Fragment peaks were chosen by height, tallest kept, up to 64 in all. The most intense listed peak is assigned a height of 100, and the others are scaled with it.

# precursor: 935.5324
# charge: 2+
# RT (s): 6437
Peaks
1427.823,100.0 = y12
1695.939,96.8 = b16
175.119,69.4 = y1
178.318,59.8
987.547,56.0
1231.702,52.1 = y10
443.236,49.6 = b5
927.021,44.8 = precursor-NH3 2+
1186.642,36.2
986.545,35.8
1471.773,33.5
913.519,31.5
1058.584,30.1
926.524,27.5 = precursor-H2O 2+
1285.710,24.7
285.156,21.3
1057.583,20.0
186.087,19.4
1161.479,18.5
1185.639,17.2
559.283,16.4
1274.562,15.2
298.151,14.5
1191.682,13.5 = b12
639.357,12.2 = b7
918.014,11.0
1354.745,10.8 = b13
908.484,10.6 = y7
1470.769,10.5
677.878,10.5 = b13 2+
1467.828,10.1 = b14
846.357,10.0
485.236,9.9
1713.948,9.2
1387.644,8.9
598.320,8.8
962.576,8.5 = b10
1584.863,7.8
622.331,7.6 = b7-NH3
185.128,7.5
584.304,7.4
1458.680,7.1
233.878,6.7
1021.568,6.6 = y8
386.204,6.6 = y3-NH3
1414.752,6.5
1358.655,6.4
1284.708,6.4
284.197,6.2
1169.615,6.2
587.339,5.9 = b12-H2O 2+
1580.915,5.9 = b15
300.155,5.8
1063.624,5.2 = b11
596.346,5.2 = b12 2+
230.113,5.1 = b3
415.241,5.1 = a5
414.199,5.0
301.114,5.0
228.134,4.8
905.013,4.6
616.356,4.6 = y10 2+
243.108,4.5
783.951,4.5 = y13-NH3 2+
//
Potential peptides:
#1 GATGRPVPLLTQYLLDR - almost certain
Mods: none
Molecular formula: C84H140N24O24
Bond coverage: 11 of 16
Observed mass: 1869.050 Da
Order taken from the database: G1-T3, G4-R5, P6-V7, P8-L9

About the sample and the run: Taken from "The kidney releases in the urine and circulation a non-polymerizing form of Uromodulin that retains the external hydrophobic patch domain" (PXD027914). Sample details: organism: Homo sapiens; method: Orbitrap Fusion Lumos, trypsin digest, EThcD. Protein digestion was performed with trypsin. Precursor fragmentation: HCD.